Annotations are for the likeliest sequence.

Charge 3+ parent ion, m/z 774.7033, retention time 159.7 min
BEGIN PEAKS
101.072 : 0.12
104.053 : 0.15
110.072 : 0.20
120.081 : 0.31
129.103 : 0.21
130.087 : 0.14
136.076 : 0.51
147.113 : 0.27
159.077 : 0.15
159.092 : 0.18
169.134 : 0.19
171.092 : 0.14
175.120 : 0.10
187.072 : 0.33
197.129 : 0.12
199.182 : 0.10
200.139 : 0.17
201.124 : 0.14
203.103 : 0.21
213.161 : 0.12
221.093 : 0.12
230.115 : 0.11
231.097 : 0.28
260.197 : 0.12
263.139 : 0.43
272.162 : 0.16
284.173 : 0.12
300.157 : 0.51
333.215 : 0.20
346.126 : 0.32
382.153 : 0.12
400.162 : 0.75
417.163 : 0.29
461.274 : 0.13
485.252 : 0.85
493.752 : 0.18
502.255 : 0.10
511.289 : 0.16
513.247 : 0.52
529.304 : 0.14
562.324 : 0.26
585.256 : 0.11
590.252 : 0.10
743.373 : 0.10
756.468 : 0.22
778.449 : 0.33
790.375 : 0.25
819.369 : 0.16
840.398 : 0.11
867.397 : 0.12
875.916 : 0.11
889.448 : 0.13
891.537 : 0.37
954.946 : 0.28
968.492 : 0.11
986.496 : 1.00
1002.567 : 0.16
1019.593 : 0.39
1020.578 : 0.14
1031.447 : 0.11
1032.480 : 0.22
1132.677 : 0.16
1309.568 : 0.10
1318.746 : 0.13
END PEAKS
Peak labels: 147.113 [y1] | 284.173 [y2] | 790.375 [y6] | 889.448 [y7] | 986.496 [y8] | 493.752 [y8(2+)] | 221.093 [b2] | 129.103 [y1-H2O] | 130.087 [y1-NH3] | 968.492 [y8-H2O] | 590.252 [internal PVYDD] | 104.053 [immonium M] | 110.072 [immonium H] | 136.076 [immonium Y]
ID: YGMDMGIVNAGNLPVYDDIHK (highly likely)
Modified residues: none
Elemental formula: C102H156N26O32S2
Explained intensity: 24%
Bonds covered: 6 of 20
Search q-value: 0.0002
Residues whose order the peaks leave open: Y1-G2, M3-L13, Y16-I19
Likely interfering peptide: TEDALQLYNQIIK, 2+, precursor 774.92. Ions: 231.097 [b2] | 260.197 [y2] | 346.126 [b3] | 417.163 [b4] | 778.449 [y6] | 891.537 [y7] | 1019.593 [y8] | 1132.677 [y9] | 1318.746 [y11]

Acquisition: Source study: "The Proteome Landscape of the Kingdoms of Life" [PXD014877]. Recorded for this sample: organism: Gallus gallus; fraction: high-pH fraction 7. Protein cleavage by trypsin. The instrument in this experiment was Q Exactive; ions were fragmented by HCD.